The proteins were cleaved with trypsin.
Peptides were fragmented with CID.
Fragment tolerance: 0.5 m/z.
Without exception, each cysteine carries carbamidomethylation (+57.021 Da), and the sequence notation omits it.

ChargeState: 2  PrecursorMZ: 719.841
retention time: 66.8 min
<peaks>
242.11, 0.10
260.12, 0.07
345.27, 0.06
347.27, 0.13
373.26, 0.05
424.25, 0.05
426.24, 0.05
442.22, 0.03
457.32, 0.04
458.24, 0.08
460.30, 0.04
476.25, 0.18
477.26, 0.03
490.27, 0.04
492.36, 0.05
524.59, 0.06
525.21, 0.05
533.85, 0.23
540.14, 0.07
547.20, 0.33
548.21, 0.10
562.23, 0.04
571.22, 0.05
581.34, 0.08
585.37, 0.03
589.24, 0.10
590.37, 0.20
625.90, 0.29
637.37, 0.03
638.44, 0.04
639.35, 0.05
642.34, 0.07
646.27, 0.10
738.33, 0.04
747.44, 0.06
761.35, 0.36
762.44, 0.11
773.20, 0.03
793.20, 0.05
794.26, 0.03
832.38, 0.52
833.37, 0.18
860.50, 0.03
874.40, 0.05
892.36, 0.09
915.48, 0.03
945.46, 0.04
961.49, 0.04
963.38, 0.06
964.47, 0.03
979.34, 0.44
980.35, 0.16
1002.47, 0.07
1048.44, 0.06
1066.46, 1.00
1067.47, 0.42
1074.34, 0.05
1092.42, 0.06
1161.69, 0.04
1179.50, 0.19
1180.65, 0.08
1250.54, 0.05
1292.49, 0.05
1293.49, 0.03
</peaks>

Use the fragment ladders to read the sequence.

The precursor at m/z 719.841 with charge 2+ has a neutral mass of 1437.667 Da.

y ions in order from the C-terminus, measured from water plus a proton (19.018):
y? 347.27: +328.25 = a gap, left open
y? 476.25: +128.98 = E
y? 547.20: +70.95 = A
y? 646.27: +99.07 = V
y? 761.35: +115.08 = D
y? 832.38: +71.03 = A
y? 979.34: +146.96 = a mass that would fit F, or M(+15.99)
y? 1066.46: +87.12 = S
y? 1179.50: +113.04 = L/I
y? 1250.54: +71.04 = A
Spacing between the final y ion and MH+: 188.13 = possibly G + M, or S + T (order not shown)

Take a proton (1.007) as the start and read the b series from the N-terminus:
b? 260.12: +259.11 = possibly C(+57.02) + V, or K/Q + M (order not shown)
b? 373.26: +113.14 = L/I
b? 460.30: +87.04 = S
b? 793.20: +332.90 = possibly F + W, or M(+15.99) + W (order not shown)
b? 892.36: +99.16 = V
b? 963.38: +71.02 = A
b? 1092.42: +129.04 = E
b? 1292.49: +200.07 = possibly A + E, or L/I + S, or T + V (order not shown)
MH+ minus water minus the last b ion: 128.17 = K/Q

Reading, N- to C-terminus: <188.13>ALS<146.96>ADVAE<200.07>(K/Q) (unresolved stretches are given as masses). L stands for leucine or isoleucine, which have the same mass.

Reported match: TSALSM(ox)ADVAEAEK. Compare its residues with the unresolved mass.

Gap 188.13 -> TS (188.080)
Gap 146.96 -> M(ox) (147.035)
Gap 200.07 -> AE (200.080)
The peptide's calculated mass is 1437.666 Da.

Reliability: 99%
Peaks accounted for: {"242.11": "b3-H2O", "260.12": "b3", "345.27": "a4", "347.27": "y3", "373.26": "b4", "442.22": "b5-H2O", "458.24": "y4-H2O", "460.30": "b5", "476.25": "y4", "477.26": "y4 M+1", "490.27": "y9++", "533.85": "y10++", "547.20": "y5", "548.21": "y5 M+1", "581.34": "y11-H2O++", "589.24": "b6-H2O", "590.37": "y11++", "625.90": "y12++", "646.27": "y6", "761.35": "y7", "762.44": "y7 M+1", "793.20": "b8", "794.26": "b8 M+1", "832.38": "y8", "833.37": "y8 M+1", "874.40": "b9-H2O", "892.36": "b9", "945.46": "b10-H2O", "961.49": "y9-H2O", "963.38": "b10", "964.47": "b10 M+1", "979.34": "y9", "980.35": "y9 M+1", "1048.44": "y10-H2O", "1066.46": "y10", "1067.47": "y10 M+1", "1092.42": "b11", "1179.50": "y11", "1180.65": "y11 M+1", "1250.54": "y12", "1292.49": "b13", "1293.49": "b13 M+1"}